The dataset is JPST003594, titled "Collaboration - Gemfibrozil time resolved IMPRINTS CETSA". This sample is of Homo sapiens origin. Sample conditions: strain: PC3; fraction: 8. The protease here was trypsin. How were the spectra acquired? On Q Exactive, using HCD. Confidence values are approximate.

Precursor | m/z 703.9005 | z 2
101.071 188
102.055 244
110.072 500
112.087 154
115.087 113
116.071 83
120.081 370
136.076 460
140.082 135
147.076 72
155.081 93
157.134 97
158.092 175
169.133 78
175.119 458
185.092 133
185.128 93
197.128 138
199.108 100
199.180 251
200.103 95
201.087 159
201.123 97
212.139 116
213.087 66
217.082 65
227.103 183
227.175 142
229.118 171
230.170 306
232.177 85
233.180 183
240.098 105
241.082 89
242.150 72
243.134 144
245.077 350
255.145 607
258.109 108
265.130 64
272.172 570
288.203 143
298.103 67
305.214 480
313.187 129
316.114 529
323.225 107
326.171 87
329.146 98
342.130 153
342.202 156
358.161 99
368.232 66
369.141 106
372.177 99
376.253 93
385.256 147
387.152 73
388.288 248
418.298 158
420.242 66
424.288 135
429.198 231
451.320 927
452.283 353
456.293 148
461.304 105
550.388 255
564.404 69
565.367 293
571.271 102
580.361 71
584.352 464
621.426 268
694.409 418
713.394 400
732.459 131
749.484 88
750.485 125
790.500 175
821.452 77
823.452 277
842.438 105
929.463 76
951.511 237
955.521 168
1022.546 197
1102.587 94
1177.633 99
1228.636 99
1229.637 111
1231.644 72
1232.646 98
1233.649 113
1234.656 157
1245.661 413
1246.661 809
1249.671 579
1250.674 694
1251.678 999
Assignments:
| m/z | ion |
|---|---|
| 175.12 | y1 |
| 272.17 | y2 |
| 385.26 | y3 |
| 456.29 | y4 |
| 584.35 | y5 |
| 713.39 | y6 |
| 842.44 | y7 |
| 955.52 | y8 |
| 452.28 | b1 |
| 565.37 | b2 |
| 694.41 | b3 |
| 823.45 | b4 |
| 951.51 | b5 |
| 1022.55 | b6 |
| 158.09 | y1-NH3 |
| 255.15 | y2-NH3 |
| 368.23 | y3-NH3 |
| 424.29 | a1 |
| 313.19 | internal-QAL |
| 329.15 | internal-EQA |
| 369.14 | internal-EEQ-H2O |
| 372.18 | internal-LEE |
| 387.15 | internal-EEQ |
| 101.07 | immonium Q |
| 102.06 | immonium E |
| 112.09 | immonium R-NH3 |
| 120.08 | immonium F |
| 305.21 | cleaved tag |
Top candidate: [TMTpro]-FLEEQALPR
Match probability: 99%
Calculated mass: 1405.7890 Da; Intensity explained: 34%; Protein match: Queuosine-tRNA galactosyltransferase (B3GNTL1, Q67FW5); Protein positions: 237-245; Species: Homo sapiens